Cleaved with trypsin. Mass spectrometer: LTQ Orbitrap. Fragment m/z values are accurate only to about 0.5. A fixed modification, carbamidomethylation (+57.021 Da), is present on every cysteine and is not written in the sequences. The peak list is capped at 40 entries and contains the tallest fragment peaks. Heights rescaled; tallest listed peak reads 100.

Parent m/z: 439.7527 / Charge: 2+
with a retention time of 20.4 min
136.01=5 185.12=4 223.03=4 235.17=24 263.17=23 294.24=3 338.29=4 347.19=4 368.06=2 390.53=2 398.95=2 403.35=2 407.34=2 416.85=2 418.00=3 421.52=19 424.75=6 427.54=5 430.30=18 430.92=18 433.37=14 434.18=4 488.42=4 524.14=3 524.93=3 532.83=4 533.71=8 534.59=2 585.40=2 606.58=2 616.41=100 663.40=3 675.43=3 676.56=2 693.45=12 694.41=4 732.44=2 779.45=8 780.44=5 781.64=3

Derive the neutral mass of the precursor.
From (m/z − 1.00728) × 2 we get 877.491 Da.

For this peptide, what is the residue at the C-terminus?
Lysine (K).

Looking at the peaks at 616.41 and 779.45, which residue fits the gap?
Peak-to-peak difference 163.04; matches tyrosine (Y), residue mass 163.06.

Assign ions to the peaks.
  488.42 y4
  616.41 y6 +GA
  779.45 y7 +Y
  263.17 b2 +VY
  732.44 b7
  585.40 b6-H2O
  235.17 a2
  430.92 p-H2O²⁺
  136.01 immonium Y
  780.44 y7 isotope

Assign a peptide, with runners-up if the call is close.
VYGAVLEK [95%]